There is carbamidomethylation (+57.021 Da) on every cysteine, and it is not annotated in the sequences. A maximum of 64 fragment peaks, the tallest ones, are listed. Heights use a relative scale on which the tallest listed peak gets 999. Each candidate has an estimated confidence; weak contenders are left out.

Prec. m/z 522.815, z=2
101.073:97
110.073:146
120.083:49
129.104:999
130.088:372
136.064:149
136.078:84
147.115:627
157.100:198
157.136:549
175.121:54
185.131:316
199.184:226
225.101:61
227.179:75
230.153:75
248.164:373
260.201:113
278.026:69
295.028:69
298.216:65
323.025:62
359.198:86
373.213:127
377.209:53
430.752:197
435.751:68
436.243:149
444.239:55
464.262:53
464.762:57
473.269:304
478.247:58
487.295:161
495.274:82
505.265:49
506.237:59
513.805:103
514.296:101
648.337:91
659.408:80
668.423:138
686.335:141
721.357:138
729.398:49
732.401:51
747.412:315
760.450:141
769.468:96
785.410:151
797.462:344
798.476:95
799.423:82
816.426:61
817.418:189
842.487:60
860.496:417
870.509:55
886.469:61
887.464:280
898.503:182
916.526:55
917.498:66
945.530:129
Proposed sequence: ALIVRDETK (0.99)
Elemental formula: C45H81N13O15
Bonds covered: 7 of 8
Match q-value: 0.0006
Peaks accounted for: y1+ (147.115); y2+ (248.164); y3+ (377.209); y5+ (648.337); y6+ (747.412); y7+ (860.496); y7++ (430.752); y8++ (487.295); b2+ (185.131); b3+ (298.216); b6+ (668.423); b7+ (797.462); y1-H2O+ (129.104); y1-NH3+ (130.088); y2-H2O+ (230.153); y3-H2O+ (359.198); y6-H2O+ (729.398); y7-H2O+ (842.487); a2+ (157.136); a7+ (769.468); prec-H2O++ (513.805); prec-NH3++ (514.296); LI-CO internal (199.184); LI internal (227.179)
Looks chimeric with: VGQTHYVIK (2+, m/z 522.80): b2+ (157.100); y2+ (260.201); b6+ (686.335); y6+ (760.450); b7+ (785.410); y8+ (945.530)

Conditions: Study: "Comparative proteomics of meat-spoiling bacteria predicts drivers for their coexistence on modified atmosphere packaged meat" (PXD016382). Experimental condition: material: bacterial cells; medium: meat simulation medium; time: exponential growth phase. Peptides were generated by digestion with trypsin. Setup: Q Exactive HF-X, HCD.